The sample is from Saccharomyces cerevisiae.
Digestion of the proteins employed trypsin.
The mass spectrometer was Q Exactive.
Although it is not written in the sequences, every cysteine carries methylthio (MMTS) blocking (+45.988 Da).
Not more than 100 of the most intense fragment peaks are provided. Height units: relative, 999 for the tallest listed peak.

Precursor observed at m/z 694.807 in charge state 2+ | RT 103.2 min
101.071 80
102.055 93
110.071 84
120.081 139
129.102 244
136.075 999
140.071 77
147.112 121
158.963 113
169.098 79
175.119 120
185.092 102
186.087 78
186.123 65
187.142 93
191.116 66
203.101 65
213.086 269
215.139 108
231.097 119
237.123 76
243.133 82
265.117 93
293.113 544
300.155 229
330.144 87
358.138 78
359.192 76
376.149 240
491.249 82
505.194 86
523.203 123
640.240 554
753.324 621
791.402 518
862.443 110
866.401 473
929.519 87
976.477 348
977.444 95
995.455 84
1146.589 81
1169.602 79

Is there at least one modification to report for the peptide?
No, none to report.

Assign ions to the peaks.
y(1) = 147.11, y(4) = 491.25, y(5) = 640.24, y(6) = 753.32, y(7) = 866.40, y(8) = 995.46, b(2) = 231.10, b(4) = 523.20, y(1)-18 = 129.10, y(3)-17 = 359.19, y(8)-18 = 977.44, b(2)-18 = 213.09, b(3)-18 = 376.15, b(4)-18 = 505.19, a(1) = 102.06, a(2) = 203.10, int TY-28 = 237.12, int TY = 265.12, int YE = 293.11, imm Q = 101.07, imm Y = 136.08

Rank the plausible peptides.
ETYEIICDQTK - very strong
Looks chimeric with: LEGLNAPENYIR [z=2] - y(1) = 175.12, b(2) = 243.13, b(3) = 300.16, y(6) = 791.40, y(7) = 862.44, y(8) = 976.48, y(10) = 1146.59